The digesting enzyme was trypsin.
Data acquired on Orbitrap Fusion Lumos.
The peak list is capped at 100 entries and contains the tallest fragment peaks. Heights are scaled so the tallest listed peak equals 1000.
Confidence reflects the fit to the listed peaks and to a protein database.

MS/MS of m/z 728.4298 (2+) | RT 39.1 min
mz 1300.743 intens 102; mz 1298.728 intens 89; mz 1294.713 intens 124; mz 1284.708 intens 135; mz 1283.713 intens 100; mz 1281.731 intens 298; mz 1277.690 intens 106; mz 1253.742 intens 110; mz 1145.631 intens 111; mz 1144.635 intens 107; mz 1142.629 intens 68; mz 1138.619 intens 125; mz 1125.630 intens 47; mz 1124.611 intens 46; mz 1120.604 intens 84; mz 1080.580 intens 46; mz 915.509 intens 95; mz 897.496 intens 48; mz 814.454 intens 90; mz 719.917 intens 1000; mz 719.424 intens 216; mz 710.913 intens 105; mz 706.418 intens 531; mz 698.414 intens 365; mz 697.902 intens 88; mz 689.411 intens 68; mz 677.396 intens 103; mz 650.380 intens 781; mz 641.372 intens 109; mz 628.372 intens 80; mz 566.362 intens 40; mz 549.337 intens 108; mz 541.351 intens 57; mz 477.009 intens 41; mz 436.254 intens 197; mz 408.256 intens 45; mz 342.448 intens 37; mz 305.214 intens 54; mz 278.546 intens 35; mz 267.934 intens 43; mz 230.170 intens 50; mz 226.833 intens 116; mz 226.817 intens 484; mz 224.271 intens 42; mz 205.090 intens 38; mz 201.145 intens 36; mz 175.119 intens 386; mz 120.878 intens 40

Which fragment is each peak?
175.119 (y1 +R); 541.351 (y4 +PIR); 436.254 (b1 +[TMTpro]-M); 549.337 (b2 +L); 677.396 (b3 +Q); 814.454 (b4 +H); 915.509 (b5 +T); 1125.630 (b7 +PI); 1281.731 (b8 +R); 641.372 (b8^2); 897.496 (b5-H2O); 408.256 (a1); 1253.742 (a8); 719.424 (parent-H2O^2); 719.917 (parent-NH3^2); 305.214 (tag ion)

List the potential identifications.
[TMTpro]-MLQHTPIRR 0.99

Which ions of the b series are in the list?
b1, b2, b3, b4, b5, b7 and b8.

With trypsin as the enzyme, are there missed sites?
Missed cleavage count: 1; located after R8.

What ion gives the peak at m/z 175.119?
That peak, m/z 175.119, is y1: the last residue (R), charge 1+.

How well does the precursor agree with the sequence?
The calculated m/z equals 728.4305; accordingly, the error equals -1.0 ppm.